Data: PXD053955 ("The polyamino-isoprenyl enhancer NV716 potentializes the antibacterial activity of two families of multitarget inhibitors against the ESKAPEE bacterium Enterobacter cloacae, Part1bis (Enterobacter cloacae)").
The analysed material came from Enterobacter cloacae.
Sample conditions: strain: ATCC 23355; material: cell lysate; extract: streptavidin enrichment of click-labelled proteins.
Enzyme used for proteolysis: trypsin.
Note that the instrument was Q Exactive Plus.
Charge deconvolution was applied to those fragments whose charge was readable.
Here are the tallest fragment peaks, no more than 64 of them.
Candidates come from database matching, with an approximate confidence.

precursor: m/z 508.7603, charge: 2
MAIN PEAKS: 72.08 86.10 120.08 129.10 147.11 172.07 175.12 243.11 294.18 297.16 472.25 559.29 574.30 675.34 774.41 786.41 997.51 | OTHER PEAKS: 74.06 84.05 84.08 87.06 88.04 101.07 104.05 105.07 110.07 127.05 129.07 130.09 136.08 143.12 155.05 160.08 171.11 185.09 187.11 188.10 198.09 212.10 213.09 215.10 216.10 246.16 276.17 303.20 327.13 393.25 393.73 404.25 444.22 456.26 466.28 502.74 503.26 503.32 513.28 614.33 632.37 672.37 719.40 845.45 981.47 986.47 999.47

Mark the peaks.
675.34 [y6]; 243.11 [b3]; 172.07 [b2]; 574.30 [y5]; 175.12 [y1]; 774.41 [y7]; 72.08 [immonium V]; 74.06 [immonium T]; 84.05 [immonium Q-NH3]; 845.45 [y8]; 101.07 [immonium Q]; 87.06 [immonium N]; 155.05 [b2-NH3]; 88.04 [immonium D]

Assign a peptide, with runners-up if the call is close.
GNAVTGQVDR 0.99

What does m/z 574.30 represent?
m/z: 574.30 | Ion: y5 | Description: the last 5 residues (GQVDR), charge 1+

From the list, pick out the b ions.
b2 and b3.

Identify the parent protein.
Glyoxylate/hydroxypyruvate reductase A (ghrA, A0ABD0BKE7), residues 299 to 308.

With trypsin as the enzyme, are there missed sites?
None.